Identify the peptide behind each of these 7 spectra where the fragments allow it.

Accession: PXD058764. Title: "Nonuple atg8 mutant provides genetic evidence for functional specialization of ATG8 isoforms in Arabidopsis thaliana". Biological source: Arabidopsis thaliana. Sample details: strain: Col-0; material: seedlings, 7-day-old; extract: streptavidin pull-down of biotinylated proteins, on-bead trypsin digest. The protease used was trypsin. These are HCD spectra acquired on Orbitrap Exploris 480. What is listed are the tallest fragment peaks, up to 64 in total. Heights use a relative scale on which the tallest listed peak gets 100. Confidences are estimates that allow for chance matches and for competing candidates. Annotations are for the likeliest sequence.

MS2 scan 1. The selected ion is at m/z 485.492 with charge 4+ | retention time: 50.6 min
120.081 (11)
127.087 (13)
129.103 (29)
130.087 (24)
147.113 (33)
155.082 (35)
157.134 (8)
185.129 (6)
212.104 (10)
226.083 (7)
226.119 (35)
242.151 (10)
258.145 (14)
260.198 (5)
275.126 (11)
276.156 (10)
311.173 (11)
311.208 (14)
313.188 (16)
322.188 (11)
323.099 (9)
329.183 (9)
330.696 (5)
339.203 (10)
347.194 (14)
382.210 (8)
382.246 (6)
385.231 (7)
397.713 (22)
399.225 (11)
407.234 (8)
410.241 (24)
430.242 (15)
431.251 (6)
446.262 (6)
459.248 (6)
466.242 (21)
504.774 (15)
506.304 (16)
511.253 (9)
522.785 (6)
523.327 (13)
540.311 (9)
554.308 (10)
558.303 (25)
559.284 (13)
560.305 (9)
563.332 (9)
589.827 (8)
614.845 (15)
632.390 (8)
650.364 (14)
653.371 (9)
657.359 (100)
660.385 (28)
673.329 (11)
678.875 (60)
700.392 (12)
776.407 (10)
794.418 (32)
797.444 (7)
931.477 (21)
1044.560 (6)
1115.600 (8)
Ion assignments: none made
Top hit: not identified
Neutral mass: 1937.939 Da

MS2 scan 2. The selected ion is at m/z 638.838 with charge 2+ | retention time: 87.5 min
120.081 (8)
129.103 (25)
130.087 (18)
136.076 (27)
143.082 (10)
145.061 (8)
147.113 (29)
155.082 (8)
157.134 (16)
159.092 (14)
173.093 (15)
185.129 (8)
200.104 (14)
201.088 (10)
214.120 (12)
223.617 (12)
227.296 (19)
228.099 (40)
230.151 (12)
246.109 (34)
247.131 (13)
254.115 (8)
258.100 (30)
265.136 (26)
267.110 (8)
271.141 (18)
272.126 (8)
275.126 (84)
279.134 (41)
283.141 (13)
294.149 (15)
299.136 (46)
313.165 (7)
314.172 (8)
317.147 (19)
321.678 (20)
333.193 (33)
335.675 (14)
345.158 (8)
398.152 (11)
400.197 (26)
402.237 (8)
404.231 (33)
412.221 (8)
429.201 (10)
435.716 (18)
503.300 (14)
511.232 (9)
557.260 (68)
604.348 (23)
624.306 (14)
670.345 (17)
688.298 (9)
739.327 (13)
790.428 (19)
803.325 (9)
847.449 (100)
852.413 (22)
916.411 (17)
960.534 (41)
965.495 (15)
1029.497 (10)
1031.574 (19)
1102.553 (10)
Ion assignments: none made
Top hit: unknown
Neutral mass: 1275.661 Da

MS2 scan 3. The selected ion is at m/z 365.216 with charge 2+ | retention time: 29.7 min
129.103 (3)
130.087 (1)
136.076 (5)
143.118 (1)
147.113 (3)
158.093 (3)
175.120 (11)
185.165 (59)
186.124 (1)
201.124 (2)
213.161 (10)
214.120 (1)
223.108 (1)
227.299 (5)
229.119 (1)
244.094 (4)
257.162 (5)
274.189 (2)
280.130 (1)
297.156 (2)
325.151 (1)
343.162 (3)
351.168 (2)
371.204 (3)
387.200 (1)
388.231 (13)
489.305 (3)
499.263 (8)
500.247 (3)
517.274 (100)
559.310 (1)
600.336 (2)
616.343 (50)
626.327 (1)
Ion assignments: 158.093: y1-NH3 | 175.120: y1 | 185.165: a2 | 213.161: b2 | 244.094: GEG internal | 257.162: y2-NH3 | 274.189: y2 | 343.162: VGEG internal | 499.263: y5-H2O | 500.247: y5-NH3 | 517.274: y5 | 616.343: y6
Top hit: LVGEGVR [outside chance] or LVEGGVR [outside chance]
The order of two neighbouring residues is in doubt.
Neutral mass: 728.417 Da

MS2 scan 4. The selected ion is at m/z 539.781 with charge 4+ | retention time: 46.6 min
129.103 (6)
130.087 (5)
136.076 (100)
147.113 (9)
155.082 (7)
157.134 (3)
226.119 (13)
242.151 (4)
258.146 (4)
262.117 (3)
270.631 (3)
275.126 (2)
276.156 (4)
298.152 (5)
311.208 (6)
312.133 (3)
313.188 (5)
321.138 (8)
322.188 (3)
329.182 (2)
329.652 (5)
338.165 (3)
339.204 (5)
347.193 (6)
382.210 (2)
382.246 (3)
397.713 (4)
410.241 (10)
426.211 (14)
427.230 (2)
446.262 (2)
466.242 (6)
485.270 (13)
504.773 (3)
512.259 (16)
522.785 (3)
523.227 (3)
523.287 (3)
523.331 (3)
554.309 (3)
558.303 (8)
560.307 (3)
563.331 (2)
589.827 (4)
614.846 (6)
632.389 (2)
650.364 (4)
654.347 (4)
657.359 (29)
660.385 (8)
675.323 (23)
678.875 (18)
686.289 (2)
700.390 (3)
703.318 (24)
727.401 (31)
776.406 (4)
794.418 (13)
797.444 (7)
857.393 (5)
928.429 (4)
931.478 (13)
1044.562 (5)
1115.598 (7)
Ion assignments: none made
Top hit: no peptide assigned
Neutral mass: 2155.095 Da

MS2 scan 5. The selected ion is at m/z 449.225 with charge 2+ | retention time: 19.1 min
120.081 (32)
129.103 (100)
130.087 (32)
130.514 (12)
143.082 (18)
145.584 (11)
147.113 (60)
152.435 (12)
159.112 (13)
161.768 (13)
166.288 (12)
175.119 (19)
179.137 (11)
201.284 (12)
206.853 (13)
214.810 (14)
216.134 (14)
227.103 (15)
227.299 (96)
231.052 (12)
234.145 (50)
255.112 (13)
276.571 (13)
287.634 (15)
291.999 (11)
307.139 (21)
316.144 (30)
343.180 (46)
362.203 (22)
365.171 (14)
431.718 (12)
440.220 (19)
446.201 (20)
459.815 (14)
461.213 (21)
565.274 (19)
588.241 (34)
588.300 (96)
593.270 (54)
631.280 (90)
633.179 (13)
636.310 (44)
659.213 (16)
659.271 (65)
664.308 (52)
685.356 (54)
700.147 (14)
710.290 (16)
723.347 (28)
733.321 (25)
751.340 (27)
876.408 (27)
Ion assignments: none made
Top hit: no confident match
Neutral mass: 896.435 Da

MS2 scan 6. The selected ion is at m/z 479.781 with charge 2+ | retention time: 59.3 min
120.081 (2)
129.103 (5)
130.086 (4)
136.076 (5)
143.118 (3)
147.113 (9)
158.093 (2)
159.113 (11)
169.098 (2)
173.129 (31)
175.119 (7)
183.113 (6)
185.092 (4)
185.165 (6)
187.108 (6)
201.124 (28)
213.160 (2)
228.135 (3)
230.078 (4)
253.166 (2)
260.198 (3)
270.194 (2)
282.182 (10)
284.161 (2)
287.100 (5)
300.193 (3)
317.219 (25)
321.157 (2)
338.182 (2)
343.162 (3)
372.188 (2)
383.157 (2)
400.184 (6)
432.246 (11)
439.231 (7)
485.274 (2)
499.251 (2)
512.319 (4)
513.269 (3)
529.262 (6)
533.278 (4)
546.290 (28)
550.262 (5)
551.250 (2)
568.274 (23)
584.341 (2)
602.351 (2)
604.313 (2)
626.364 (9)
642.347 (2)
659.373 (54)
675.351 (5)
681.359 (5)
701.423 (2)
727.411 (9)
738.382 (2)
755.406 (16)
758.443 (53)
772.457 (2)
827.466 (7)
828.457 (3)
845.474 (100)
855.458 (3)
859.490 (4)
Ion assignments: 129.103: y1-H2O | 130.086: y1-NH3 | 147.113: y1 | 159.113: SV-CO internal | 169.098: SV-H2O internal | 173.129: a2 | 183.113: b2-H2O | 185.165: VL-CO internal | 187.108: SV internal | 201.124: b2 | 213.160: VL internal | 228.135: LN internal | 230.078: ND internal | 260.198: y2 | 282.182: b3-H2O | 287.100: NDG internal | 300.193: b3 | 317.219: y3 | 343.162: LND internal | 400.184: LNDG internal | 432.246: y4 | 529.262: y5-NH3 | 546.290: y5 | 642.347: b6 | 659.373: y6 | 681.359: b7-H2O | 758.443: y7 | 827.466: y8-H2O | 845.474: y8
Top hit: ISVLNDGLK [probable]
Modifications: none; Neutral mass: 957.547 Da

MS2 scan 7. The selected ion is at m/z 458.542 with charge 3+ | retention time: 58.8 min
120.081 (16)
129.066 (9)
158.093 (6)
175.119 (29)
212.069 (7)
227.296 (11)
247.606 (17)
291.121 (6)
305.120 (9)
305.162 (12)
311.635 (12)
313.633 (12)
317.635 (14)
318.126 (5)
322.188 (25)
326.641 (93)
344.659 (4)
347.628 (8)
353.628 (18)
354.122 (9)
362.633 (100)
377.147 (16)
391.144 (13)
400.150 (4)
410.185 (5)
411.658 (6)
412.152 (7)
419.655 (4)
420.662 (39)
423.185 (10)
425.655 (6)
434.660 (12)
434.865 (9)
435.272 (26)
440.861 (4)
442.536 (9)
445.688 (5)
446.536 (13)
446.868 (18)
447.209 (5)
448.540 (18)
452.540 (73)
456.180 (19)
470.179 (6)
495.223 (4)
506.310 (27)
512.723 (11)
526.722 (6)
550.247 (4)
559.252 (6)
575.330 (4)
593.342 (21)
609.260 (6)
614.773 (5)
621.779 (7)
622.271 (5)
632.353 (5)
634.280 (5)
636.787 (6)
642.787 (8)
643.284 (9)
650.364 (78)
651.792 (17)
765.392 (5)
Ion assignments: none made
Top hit: no peptide assigned
Neutral mass: 1372.604 Da